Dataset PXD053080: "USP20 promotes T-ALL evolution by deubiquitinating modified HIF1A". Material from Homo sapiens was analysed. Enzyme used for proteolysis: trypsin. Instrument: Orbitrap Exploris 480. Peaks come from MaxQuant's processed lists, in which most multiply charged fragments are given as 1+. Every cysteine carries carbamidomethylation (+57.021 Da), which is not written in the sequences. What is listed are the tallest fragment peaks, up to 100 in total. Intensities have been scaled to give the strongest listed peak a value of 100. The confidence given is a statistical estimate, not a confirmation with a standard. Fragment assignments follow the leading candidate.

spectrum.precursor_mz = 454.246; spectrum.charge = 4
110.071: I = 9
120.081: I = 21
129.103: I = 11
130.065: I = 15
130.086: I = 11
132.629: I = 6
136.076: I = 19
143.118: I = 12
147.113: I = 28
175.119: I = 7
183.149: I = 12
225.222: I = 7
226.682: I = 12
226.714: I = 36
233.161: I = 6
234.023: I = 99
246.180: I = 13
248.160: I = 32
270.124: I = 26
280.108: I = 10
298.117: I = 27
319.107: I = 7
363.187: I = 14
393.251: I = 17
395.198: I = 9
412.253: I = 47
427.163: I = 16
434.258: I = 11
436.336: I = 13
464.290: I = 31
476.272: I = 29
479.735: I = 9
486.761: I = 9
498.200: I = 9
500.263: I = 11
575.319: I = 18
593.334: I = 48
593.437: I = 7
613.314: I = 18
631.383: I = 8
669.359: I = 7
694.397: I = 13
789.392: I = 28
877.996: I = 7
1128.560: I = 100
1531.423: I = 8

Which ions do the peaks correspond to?
- y1, 147.113
- y2, 248.160
- y3, 363.187
- y4, 476.272
- b5++, 270.124
- b7, 789.392
- b7++, 395.198
- b9++, 500.263
- b10, 1128.560
- b11++, 613.314
- y1-H2O, 129.103
- y1-NH3, 130.086
- a2, 143.118
- immonium H, 110.071

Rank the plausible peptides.
VAHACLHPLEPLLDTK, 0.99